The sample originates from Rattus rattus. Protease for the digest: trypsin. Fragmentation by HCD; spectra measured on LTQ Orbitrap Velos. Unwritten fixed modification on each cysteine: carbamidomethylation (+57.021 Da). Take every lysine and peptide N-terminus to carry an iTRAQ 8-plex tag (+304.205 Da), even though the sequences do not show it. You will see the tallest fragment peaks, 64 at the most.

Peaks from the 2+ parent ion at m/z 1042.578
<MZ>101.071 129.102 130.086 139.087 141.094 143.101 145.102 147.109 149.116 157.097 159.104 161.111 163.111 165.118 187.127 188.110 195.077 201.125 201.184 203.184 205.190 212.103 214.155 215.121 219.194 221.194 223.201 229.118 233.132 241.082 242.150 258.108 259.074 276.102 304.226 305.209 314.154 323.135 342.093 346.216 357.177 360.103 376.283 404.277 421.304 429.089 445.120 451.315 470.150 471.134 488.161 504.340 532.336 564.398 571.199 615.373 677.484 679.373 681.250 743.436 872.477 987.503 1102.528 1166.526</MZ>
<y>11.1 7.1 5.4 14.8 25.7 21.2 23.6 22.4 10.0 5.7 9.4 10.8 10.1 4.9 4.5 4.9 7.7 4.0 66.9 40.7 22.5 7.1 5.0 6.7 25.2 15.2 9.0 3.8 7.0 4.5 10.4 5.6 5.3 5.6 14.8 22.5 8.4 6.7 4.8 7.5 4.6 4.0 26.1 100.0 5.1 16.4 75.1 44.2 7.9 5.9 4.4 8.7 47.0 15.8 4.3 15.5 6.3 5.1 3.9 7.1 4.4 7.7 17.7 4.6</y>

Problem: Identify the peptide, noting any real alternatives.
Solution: VQM[Oxidation]QEDDIQLLK (99%)

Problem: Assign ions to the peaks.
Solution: 451.315 -> y1 | 564.398 -> y2 | 677.484 -> y3 | 404.277 -> b1 | 532.336 -> b2 | 679.373 -> b3 | 1166.526 -> b7 | 615.373 -> b3-CH4SO | 743.436 -> b4-CH4SO | 872.477 -> b5-CH4SO | 987.503 -> b6-CH4SO | 1102.528 -> b7-CH4SO | 376.283 -> a1 | 504.340 -> a2 | 342.093 -> EDD-H2O internal | 357.177 -> DIQ internal | 360.103 -> EDD internal | 488.161 -> QEDD internal | 101.071 -> immonium Q | 305.209 -> cleaved tag

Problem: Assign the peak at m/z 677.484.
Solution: m/z 677.484 = y3; the last 3 residues (LLK), charge 1+.

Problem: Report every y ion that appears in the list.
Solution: y1, y2 and y3.

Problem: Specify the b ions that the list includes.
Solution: b1, b2, b3 and b7.

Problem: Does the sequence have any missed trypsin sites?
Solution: No.